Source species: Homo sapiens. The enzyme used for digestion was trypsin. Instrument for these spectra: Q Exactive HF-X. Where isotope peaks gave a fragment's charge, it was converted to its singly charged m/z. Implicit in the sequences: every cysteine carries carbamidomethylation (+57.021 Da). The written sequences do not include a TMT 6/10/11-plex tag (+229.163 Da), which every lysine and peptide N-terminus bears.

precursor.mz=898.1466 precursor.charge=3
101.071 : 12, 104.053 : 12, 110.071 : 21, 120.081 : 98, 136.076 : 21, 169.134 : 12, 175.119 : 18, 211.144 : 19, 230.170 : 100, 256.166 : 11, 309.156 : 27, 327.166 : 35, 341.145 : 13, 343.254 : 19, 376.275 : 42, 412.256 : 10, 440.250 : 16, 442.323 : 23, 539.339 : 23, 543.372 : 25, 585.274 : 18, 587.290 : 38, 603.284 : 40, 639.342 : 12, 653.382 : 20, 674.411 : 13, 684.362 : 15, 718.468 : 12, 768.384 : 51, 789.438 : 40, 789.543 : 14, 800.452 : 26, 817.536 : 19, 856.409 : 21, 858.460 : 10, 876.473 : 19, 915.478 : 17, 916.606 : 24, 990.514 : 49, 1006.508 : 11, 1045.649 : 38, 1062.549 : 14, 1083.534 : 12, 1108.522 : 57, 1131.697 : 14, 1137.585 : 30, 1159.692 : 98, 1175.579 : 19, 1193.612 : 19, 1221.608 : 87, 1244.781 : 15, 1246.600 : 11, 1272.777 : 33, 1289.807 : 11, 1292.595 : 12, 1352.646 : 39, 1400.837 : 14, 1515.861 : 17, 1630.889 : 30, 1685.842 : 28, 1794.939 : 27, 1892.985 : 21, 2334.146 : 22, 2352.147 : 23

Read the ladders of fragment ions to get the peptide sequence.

Precursor m/z 898.1466, charge 3+, neutral mass 2691.418 Da.

y series, read from the C-terminus, starting from water plus a proton (19.018):
y1 376.275: +357.257 = K(+229.16)
y2 539.339: +163.064 = Y
y3 653.382: +114.043 = N
y4 800.452: +147.070 = F
y5 915.478: +115.026 = D
y6 1062.549: +147.071 = F
y8 1292.595: +230.046 = perhaps D + D
Subtracting the last y ion from MH+: 1399.83 = an unassigned stretch

Series: b; read from: N-terminus; start: a proton (1.007):
b2 718.468: +717.461 = possibly K(+229.16) + M, after taking off the terminal +229.16 (order not shown)
b3 817.536: +99.068 = V
b4 916.606: +99.070 = V
b5 1045.649: +129.043 = E
b6 1159.692: +114.043 = N
b7 1272.777: +113.085 = L/I
b8 1400.837: +128.060 = Q
b9 1515.861: +115.024 = D
b10 1630.889: +115.028 = D
b12 1892.985: +262.096 = possibly D + F, or M + M (order not shown)

These singly charged ions give only part of the sequence: [717.461]VVENLQDDFDFNYK. L = Leu or Ile.

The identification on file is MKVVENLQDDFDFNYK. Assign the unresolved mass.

Gap 717.461 -> [+229.1629]-MK[+229.1629] (717.461)
Total: 2691.419 Da calculated, 2691.418 Da from the precursor.

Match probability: 99%
Peak identities: 230.170: tag ion; 120.081: immonium F; 1159.692: b6; 376.275: y1; 1045.649: b5; 1272.777: b7; 1630.889: b10; 800.452: y4; 916.606: b4; 539.339: y2; 136.076: immonium Y; 1892.985: b12; 653.382: y3; 817.536: b3; 915.478: y5; 1515.861: b9; 1244.781: a7; 1400.837: b8; 1062.549: y6; 789.543: a3; 1131.697: a6; 718.468: b2; 101.071: immonium Q; 104.053: immonium M; 1292.595: y8